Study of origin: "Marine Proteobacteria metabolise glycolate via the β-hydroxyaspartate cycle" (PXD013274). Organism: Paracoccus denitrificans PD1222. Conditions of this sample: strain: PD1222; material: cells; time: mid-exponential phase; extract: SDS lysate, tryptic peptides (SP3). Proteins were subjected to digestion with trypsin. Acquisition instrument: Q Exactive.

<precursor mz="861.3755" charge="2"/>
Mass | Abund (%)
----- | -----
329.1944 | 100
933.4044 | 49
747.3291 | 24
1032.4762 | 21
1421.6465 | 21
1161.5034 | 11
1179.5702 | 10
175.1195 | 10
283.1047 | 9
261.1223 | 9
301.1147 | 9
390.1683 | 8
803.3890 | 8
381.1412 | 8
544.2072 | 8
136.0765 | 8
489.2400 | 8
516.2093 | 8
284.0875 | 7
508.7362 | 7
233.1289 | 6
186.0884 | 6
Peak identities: 329.1944 y3, 933.4044 y8, 747.3291 y7, 1032.4762 y9, 1421.6465 y12, 175.1195 y1, 283.1047 b3-18, 261.1223 internal PY, 301.1147 b3, 390.1683 internal PYE, 381.1412 b4-17, 544.2072 b5-17, 136.0765 imm. Y, 284.0875 b3-17, 233.1289 internal PY-28, 186.0884 b2
Top hit: QGDPYEVWSESDPGR - high, 99%
PTMs: none; Chemical formula: C74H104N20O28; Monoisotopic mass: 1720.7329 Da; Error: +2.1 ppm; Backbone bonds with an ion: 7 of 14; From protein: Efflux transporter, RND family, MFP subunit (Pden_2654, A1B5E7); Protein positions: 226-240; Precursor neutral mass: 1720.736 Da